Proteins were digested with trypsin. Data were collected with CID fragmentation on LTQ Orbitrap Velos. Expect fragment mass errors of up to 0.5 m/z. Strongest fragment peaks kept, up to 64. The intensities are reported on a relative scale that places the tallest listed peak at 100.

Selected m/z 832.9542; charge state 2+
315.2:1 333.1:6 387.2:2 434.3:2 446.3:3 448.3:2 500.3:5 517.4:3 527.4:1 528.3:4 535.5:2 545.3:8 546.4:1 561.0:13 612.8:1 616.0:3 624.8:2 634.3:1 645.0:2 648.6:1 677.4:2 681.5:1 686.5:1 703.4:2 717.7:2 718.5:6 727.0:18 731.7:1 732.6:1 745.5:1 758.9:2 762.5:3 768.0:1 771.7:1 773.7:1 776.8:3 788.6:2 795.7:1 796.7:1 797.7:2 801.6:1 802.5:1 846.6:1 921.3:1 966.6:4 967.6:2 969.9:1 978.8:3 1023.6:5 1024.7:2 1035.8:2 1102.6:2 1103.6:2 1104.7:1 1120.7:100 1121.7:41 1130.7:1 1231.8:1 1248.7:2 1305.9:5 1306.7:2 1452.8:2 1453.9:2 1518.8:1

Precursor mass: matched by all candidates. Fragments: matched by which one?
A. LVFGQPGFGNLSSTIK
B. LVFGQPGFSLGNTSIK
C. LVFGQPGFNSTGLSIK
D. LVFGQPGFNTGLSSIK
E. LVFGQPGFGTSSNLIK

Pick A, LVFGQPGFGNLSSTIK.

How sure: 99%
Labelled peaks: 535.5 is y5 | 762.5 is y7 | 966.6 is y9 | 1023.6 is y10 | 1120.7 is y11 | 561.0 is y11++ | 1248.7 is y12 | 1305.9 is y13 | 1452.8 is y14 | 727.0 is y14++ | 545.3 is b5 | 1103.6 is y11-NH3 | 616.0 is y12-H2O++ | 528.3 is b5-NH3 | 546.4 is b5 isotope | 967.6 is y9 isotope | 1024.7 is y10 isotope | 1104.7 is y11-NH3 isotope | 1121.7 is y11 isotope | 1306.7 is y13 isotope | 1453.9 is y14 isotope